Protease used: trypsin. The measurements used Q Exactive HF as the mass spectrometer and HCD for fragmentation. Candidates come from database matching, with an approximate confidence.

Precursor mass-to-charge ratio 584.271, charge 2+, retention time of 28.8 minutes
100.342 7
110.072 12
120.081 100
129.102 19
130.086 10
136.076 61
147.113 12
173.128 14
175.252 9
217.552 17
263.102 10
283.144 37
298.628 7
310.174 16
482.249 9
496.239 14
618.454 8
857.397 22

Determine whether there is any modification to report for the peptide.
No.

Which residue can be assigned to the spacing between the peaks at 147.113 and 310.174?
It works out to 163.061, which fits tyrosine (Y) (residue mass 163.063).

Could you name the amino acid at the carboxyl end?
Lysine (K)

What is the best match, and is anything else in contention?
FYDFVGEYK
Posterior probability: 0.99
Next best: -

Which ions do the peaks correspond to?
120.081 imm(F); 129.102 y1-18; 130.086 y1-17; 136.076 imm(Y); 147.113 y1; 263.102 internal DF; 283.144 a2; 310.174 y2; 496.239 y4; 857.397 y7

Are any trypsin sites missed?
No site was missed.

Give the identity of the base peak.
You are looking at imm(F) at m/z 120.081, which corresponds to the immonium ion of phenylalanine.

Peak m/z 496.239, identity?
Ion y4 is the peak at m/z 496.239: the last 4 residues (GEYK), charge 1+.

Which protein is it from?
Uncharacterized protein (H312_02927, A0A059EY99), residues 144 to 152.